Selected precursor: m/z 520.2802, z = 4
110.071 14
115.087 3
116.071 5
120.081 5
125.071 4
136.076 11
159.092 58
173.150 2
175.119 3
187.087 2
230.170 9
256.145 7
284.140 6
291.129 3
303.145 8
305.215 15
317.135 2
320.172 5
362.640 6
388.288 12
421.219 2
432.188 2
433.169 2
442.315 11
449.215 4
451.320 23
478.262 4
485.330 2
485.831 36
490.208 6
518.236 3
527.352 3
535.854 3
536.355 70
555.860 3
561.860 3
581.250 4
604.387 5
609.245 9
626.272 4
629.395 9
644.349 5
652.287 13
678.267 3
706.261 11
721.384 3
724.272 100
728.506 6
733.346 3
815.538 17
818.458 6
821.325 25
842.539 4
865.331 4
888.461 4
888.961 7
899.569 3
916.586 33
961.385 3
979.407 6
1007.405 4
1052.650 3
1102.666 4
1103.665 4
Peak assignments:
y1: 451.320
y2(2+): 442.315
y3(2+): 485.831
y4(2+): 536.355
y5(2+): 629.395
b2: 320.172
b3: 449.215
b4: 609.245
b5: 724.272
b5(2+): 362.640
b6: 821.325
b7: 1007.405
y4-H2O(2+): 527.352
b2-NH3: 303.145
b3-NH3: 432.188
b5-H2O: 706.261
a3: 421.219
a4: 581.250
a7: 979.407
int(PW-CO): 256.145
int(PW): 284.140
Y immonium: 136.076
W immonium: 159.092
cleaved tag: 305.215
Sequence: YREC[+57.0215]DPWTSK[+304.2071]K[+304.2071] (confidence 99%)
Modified residues: carbamidomethylation on C4, a TMTpro tag on K10 and a TMTpro tag on K11; Chemical formula: C80[13C]14H146N20[15N]4O26S; Theoretical neutral mass: 2077.0912 Da; Mass error: +0.2 ppm; Intensity explained: 66%; Bond coverage: 9 of 10; Organism: Mus musculus; Measured neutral mass: 2077.092 Da

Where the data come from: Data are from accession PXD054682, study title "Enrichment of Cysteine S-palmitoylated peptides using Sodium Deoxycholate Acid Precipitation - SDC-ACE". Organisms in this study: Acyrthosiphon pisum and Mus musculus. Recorded for this sample: material: tissue membrane protein fraction (pooled TMT mix of six tissues); tmt channels: kidney, heart, brain, liver, brown adipose tissue, white adipose tissue (2 replicates each), tissue mixture; extract: SDC-ACE enriched de-palmitoylated peptides; method: TMTpro labelling, high pH RP fractionation, Orbitrap Exploris 480, HCD; fraction: high pH fraction 05. Peptides were produced with trypsin as the protease. Note that fragmentation was by HCD.